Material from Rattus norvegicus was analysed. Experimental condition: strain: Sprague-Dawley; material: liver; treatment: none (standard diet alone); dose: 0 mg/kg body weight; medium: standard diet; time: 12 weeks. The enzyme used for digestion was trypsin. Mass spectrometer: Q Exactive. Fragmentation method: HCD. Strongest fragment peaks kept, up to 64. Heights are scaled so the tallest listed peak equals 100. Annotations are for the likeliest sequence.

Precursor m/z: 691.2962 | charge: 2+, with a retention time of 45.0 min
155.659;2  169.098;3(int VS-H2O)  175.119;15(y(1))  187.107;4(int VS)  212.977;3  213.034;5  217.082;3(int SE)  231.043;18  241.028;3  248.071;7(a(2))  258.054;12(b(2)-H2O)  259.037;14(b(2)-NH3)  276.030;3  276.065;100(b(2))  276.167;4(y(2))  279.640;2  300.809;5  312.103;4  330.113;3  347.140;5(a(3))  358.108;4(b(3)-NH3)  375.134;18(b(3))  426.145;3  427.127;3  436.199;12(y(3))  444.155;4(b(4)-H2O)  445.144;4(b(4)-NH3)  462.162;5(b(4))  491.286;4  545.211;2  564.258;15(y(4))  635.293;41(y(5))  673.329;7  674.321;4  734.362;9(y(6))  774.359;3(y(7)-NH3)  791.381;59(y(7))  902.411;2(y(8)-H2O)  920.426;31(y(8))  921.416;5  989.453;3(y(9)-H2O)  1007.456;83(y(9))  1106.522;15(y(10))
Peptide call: C(+57.02)N(+0.98)VSEGVAQC(+57.02)TR (confidence 99%)
PTMs: carbamidomethylation on C1, deamidation on N2 and carbamidomethylation on C10; Formula: C52H88N18O22S2; Precursor mass error: +1.2 ppm; Explained intensity: 86%; Neutral mass: 1380.578 Da; Residues the ladder does not order: C1-N2